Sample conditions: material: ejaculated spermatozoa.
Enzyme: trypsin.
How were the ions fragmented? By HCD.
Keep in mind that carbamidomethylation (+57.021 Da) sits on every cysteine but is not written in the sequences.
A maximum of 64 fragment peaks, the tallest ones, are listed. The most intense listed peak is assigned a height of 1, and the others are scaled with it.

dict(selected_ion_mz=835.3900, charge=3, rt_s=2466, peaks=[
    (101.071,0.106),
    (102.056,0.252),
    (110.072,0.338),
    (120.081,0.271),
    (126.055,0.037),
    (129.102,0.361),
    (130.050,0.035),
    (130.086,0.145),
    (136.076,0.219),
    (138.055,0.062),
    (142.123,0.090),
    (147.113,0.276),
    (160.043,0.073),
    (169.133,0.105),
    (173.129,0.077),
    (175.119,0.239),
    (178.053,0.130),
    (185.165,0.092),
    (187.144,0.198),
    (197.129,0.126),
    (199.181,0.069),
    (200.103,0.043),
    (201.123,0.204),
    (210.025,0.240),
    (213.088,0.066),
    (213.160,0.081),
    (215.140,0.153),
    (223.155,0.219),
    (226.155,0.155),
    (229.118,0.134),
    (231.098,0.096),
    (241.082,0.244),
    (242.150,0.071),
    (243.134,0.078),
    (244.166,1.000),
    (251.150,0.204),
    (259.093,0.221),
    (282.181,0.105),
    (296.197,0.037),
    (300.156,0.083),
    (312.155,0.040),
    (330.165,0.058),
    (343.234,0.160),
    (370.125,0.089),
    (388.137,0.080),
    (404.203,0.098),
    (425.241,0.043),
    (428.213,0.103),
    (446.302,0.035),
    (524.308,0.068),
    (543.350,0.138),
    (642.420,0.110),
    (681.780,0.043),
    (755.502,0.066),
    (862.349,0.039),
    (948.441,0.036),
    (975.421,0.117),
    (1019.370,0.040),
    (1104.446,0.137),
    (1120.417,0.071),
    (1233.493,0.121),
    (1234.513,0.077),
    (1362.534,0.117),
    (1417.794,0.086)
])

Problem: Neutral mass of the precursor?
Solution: M = (m/z − 1.00728) × 3 = 2503.148 Da.

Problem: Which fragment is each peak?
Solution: 102.06 [imm E], 129.10 [a1+], 130.09 [y1-NH3+], 147.11 [y1+], 226.16 [y2-H2O+], 244.17 [y2+], 296.20 [internal-VVP], 343.23 [y3+], 370.13 [internal-EEE-H2O], 388.14 [internal-EEE], 543.35 [y5+], 642.42 [y6+], 681.78 [b11++], 755.50 [y7+], 975.42 [b8+]

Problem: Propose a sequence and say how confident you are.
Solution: {"[Carbamyl]-LTDMERGEEEEEEELVTVVPK": 0.90}

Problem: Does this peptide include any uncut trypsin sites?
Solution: The sequence shows 1: after R6.

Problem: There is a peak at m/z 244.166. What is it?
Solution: m/z 244.166: y2+, the last 2 residues (PK), charge 1+.

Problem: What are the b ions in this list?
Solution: b8 and b11.

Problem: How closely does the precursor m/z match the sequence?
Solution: Error -6.1 ppm vs. calculated m/z 835.3951.